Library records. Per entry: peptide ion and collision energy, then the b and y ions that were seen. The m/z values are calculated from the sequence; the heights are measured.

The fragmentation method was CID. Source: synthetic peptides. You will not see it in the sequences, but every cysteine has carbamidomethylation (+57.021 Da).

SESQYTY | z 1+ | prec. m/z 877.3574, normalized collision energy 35
304.114 <20>(b3) 432.173 <90>(b4)
446.192 <50>(y3) 574.251 <60>(y4)
595.236 <930>(b5) 661.283 <390>(y5)
696.284 <1000>(b6) 790.325 <10>(y6)

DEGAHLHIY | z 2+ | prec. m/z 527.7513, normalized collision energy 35
182.081 <150>(y1) 245.077 <130>(b2)
295.165 <260>(y2) 302.098 <130>(b3)
341.687 <60>(y5++) 373.135 <80>(b4)
377.206 <40>(y6++) 380.672 <390>(b7++)
405.716 <560>(y7++) 432.224 <180>(y3)
437.214 <850>(b8++) 470.238 <670>(y8++)
510.194 <400>(b5) 545.308 <150>(y4)
623.278 <160>(b6) 682.367 <300>(y5)
753.404 <50>(y6) 760.337 <1000>(b7)
810.426 <270>(y7) 873.421 <190>(b8)

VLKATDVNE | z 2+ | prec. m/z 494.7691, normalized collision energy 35
148.060 <96>(y1) 206.650 <27>(b4++)
213.160 <274>(b2) 257.173 <14>(b5++)
262.103 <411>(y2) 314.687 <27>(b6++)
341.255 <82>(b3) 361.172 <110>(y3)
364.221 <41>(b7++) 388.693 <96>(y7++)
412.292 <178>(b4) 421.243 <315>(b8++)
445.235 <110>(y8++) 476.199 <1000>(y4)
513.340 <356>(b5) 577.246 <68>(y5)
628.366 <164>(b6) 648.284 <233>(y6)
727.435 <644>(b7) 776.378 <794>(y7)
841.478 <479>(b8) 889.463 <41>(y8)

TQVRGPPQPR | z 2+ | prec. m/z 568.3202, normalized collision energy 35
175.119 <100>(y1) 230.114 <267>(b2)
272.172 <200>(y2) 297.672 <33>(y5++)
329.182 <67>(b3) 404.233 <67>(y7++)
432.738 <67>(b8++) 453.767 <133>(y8++)
481.264 <33>(b9++) 485.283 <333>(b4)
497.283 <133>(y4) 517.796 <100>(y9++)
542.305 <300>(b5) 594.336 <500>(y5)
639.357 <67>(b6) 651.357 <1000>(y6)
736.410 <67>(b7) 864.469 <967>(b8)
961.521 <167>(b9)

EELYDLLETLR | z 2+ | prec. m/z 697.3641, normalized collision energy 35
259.092 <60>(b2) 288.203 <80>(y2)
372.177 <80>(b3) 389.251 <400>(y3)
511.779 <60>(y8++) 518.293 <1000>(y4)
535.240 <40>(b4) 568.322 <120>(y9++)
631.377 <860>(y5) 632.843 <80>(y10++)
650.267 <70>(b5) 744.461 <330>(y6)
763.351 <110>(b6) 859.488 <800>(y7)
876.435 <210>(b7) 1005.478 <110>(b8)
1022.552 <450>(y8) 1106.525 <50>(b9)
1135.636 <220>(y9) 1219.609 <30>(b10)

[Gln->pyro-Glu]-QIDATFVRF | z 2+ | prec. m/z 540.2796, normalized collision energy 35
166.086 <110>(y1) 225.123 <20>(b2)
322.187 <950>(y2) 340.150 <80>(b3)
411.187 <300>(b4) 421.256 <480>(y3)
428.222 <90>(y7++) 457.740 <220>(b8++)
512.235 <840>(b5) 568.324 <1000>(y4)
659.304 <210>(b6) 669.372 <530>(y5)
740.409 <60>(y6) 758.372 <910>(b7)
914.473 <660>(b8)

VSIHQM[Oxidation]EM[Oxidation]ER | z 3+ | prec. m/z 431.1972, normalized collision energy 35
187.108 <70>(b2) 304.162 <20>(y2)
356.676 <20>(b6++) 421.197 <20>(b7++)
451.197 <20>(y3) 496.700 <90>(y7++)
553.242 <740>(y8++) 565.309 <40>(b5)
580.240 <20>(y4) 596.758 <1000>(y9++)
855.333 <10>(y6)

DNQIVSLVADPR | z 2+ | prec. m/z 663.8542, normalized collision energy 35
230.077 <20>(b2) 272.172 <1000>(y2)
358.136 <170>(b3) 387.199 <450>(y3)
428.748 <10>(y8++) 458.236 <360>(y4)
471.220 <280>(b4) 549.319 <100>(y10++)
557.304 <470>(y5) 570.288 <330>(b5)
606.341 <870>(y11++) 670.388 <90>(y6)
757.420 <730>(y7) 770.404 <210>(b7)
856.489 <740>(y8) 869.473 <420>(b8)
940.510 <710>(b9) 969.573 <200>(y9)
1055.537 <400>(b10) 1097.631 <20>(y10)

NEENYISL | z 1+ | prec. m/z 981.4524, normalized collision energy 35
373.135 <50>(b3) 487.178 <70>(b4)
609.324 <20>(y5) 650.242 <590>(b5)
738.367 <30>(y6) 763.326 <1000>(b6)
850.358 <240>(b7)

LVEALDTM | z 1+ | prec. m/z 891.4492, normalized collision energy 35
342.202 <30>(b3) 366.133 <10>(y3)
413.239 <180>(b4) 479.217 <40>(y4)
526.324 <370>(b5) 550.254 <80>(y5)
641.350 <460>(b6) 679.297 <150>(y6)
742.398 <1000>(b7)

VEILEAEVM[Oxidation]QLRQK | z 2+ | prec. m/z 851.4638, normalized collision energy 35
342.202 <20>(b3) 431.272 <30>(y3)
544.357 <30>(y4) 624.324 <20>(y10++)
655.366 <20>(b6) 672.415 <50>(y5)
680.866 <20>(y11++) 737.408 <50>(y12++)
778.411 <20>(b13++) 784.409 <30>(b7)
801.930 <30>(y13++) 819.451 <1000>(y6)
883.477 <20>(b8) 918.519 <50>(y7)
1030.513 <20>(b9) 1047.562 <40>(y8)
1118.599 <50>(y9) 1247.641 <30>(y10)
1271.655 <20>(b11) 1360.725 <20>(y11)
1427.756 <30>(b12) 1555.815 <10>(b13)

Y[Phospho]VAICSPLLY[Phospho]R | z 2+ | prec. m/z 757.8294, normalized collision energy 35
343.105 <430>(b2) 371.188 <70>(y5++)
414.142 <740>(b3) 414.704 <90>(y6++)
418.149 <230>(y2) 494.720 <230>(y7++)
527.227 <340>(b4) 531.233 <190>(y3)
551.262 <210>(y8++) 586.780 <750>(y9++)
636.315 <130>(y10++) 644.317 <180>(y4)
687.257 <380>(b5) 741.370 <710>(y5)
774.289 <90>(b6) 828.402 <750>(y6)
871.342 <90>(b7) 984.426 <160>(b8)
988.432 <1000>(y7) 1097.510 <140>(b9)
1101.516 <1000>(y8) 1172.553 <520>(y9)
1271.622 <90>(y10) 1340.540 <50>(b10)